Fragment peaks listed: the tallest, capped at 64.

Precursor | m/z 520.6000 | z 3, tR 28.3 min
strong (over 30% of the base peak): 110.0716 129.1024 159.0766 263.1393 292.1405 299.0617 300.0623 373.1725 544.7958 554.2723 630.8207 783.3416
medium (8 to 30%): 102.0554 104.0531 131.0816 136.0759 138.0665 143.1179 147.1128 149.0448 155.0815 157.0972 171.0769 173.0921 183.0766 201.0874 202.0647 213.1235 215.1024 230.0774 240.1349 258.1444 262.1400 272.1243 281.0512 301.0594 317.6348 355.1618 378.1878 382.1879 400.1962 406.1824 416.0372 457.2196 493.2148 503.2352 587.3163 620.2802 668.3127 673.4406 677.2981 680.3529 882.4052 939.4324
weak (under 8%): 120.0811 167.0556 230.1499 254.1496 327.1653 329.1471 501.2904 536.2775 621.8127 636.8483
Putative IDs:
1. EAVGDWRKNIEDK | probable
Modified residues: none
Calculated monoisotopic mass: 1558.7740 Da
Bonds covered: 5 of 12
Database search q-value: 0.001
From protein: Troponin I (B9VJM2)
Position in protein: 149-161
Order taken from the database: E1-A2, G4-D5, W6-E11
Peak annotations: 129.1024 [y1-H2O], 630.8207 [y10++], 373.1725 [y3-H2O], 544.7958 [y8++], 262.1400 [y2], 173.0921 [a2], 147.1128 [y1], 680.3529 [y11++], 201.0874 [b2], 102.0554 [a1], 183.0766 [b2-H2O], 621.8127 [y10-H2O++], 536.2775 [y8-NH3++]

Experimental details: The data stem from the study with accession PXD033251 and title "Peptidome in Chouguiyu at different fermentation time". Organism(s): Siniperca chuatsi. The sample: material: fermented fish (Chouguiyu); treatment: spontaneous fermentation; time: 8 days fermentation; extract: peptide extract (0.01 M HCl, ethanol deproteinised). The experiment did not involve protease digestion of the sample. The mass spectrometer used was Q Exactive HF, with HCD as the fragmentation method.